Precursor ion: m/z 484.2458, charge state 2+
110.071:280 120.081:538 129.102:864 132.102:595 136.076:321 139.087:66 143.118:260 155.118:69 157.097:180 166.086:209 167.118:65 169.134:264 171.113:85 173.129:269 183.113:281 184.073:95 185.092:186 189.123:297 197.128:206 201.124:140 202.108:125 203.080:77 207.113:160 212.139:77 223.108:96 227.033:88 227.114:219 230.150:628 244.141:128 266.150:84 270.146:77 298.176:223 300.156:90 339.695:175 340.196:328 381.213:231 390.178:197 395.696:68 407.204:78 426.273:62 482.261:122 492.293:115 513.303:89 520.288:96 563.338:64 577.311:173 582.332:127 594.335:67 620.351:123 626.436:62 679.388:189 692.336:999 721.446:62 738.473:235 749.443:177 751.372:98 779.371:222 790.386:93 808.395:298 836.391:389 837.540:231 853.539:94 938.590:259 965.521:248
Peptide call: SRYLGDSGL
Estimated probability: 99%
Mods: none
Share of listed intensity explained: 33%
Bond coverage: 7 of 8
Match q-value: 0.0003
Protein's organism: Homo sapiens
Order not fixed by the main ion series: S1-R2
Peak labels:
110.071 280 ?
120.081 538 ?
129.102 864 ?
132.102 595 y(1)+
136.076 321 immonium Y
139.087 66 ?
143.118 260 ?
155.118 69 ?
157.097 180 ?
166.086 209 ?
167.118 65 ?
169.134 264 ?
171.113 85 y(2)-H2O+
173.129 269 ?
183.113 281 ?
184.073 95 ?
185.092 186 ?
189.123 297 y(2)+
197.128 206 ?
201.124 140 ?
202.108 125 ?
203.080 77 ?
207.113 160 ?
212.139 77 ?
223.108 96 ?
227.033 88 ?
227.114 219 b(2)-NH3+
230.150 628 ?
244.141 128 b(2)+
266.150 84 ?
270.146 77 ?
298.176 223 ?
300.156 90 ?
339.695 175 ?
340.196 328 ?
381.213 231 ?
390.178 197 b(3)-NH3+
395.696 68 ?
407.204 78 b(3)+
426.273 62 ?
482.261 122 ?
492.293 115 a(4)+
513.303 89 ?
520.288 96 b(4)+
563.338 64 ?
577.311 173 b(5)+
582.332 127 ?
594.335 67 ?
620.351 123 ?
626.436 62 ?
679.388 189 ?
692.336 999 b(6)+
721.446 62 ?
738.473 235 ?
749.443 177 ?
751.372 98 a(7)+
779.371 222 b(7)+
790.386 93 ?
808.395 298 a(8)+
836.391 389 b(8)+
837.540 231 ?
853.539 94 ?
938.590 259 ?
965.521 248 ?

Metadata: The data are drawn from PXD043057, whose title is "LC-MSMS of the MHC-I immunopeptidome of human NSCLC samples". The specimen is from Homo sapiens. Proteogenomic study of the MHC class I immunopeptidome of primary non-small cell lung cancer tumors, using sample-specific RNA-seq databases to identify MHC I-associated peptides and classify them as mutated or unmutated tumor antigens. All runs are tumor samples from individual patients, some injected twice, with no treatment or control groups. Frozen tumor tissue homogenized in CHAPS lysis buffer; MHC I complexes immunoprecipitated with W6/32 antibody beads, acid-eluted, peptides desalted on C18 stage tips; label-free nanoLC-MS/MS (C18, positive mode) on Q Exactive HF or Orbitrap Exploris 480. Conditions of this sample: material: lung tumor tissue; clinical group: non-small cell lung carcinoma; extract: MHC class I immunoprecipitation (W6/32), eluted peptides. The workflow contained no protease digestion step.